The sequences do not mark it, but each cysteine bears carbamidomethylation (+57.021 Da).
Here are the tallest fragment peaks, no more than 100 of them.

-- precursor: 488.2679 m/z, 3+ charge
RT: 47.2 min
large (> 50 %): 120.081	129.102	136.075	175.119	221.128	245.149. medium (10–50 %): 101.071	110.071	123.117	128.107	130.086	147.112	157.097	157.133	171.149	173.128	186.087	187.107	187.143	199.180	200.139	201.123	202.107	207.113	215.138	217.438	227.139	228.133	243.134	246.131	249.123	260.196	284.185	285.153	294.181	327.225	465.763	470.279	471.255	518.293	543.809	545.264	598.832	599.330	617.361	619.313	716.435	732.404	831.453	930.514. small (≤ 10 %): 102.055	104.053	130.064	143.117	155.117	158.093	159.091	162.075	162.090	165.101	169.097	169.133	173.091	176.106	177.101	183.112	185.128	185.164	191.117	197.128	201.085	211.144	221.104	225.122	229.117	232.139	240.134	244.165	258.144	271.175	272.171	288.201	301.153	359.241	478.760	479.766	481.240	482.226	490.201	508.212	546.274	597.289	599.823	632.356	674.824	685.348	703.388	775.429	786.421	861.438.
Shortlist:
* TFQGVVDVVNKEK [near certain]
PTMs: none
Chemical formula: C65H107N17O21
Calculated mass: 1461.7827 Da
Mass error: -0.6 ppm
Matched intensity: 39%
Bonds covered: 8 of 12
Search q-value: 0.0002
From protein: Ribosome-releasing factor 2, mitochondrial (Gfm2, Q8R2Q4)
Protein positions: 231-243
Protein's organism: Mus musculus
Measured neutral mass: 1461.782 Da
Annotation:
101.071: immonium Q
102.055: immonium E
120.081: immonium F
129.102: y1-H2O
130.086: y1-NH3
147.112: y1
221.128: a2
249.123: b2
258.144: y2-H2O
285.153: int QGV
465.763: y8++
471.255: int VNKE
518.293: y4
543.809: y10++
598.832: y11-H2O++
599.330: y11-NH3++
617.361: y5
716.435: y6
831.453: y7
930.514: y8

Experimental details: Origin (species): Mus musculus. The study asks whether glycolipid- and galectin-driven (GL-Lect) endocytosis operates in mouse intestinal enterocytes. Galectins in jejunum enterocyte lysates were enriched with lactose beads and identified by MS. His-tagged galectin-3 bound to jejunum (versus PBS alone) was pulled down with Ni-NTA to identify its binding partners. Sample conditions: strain: C57BL/6; material: jejunum enterocytes. Digestion: trypsin. Fragmentation type: HCD.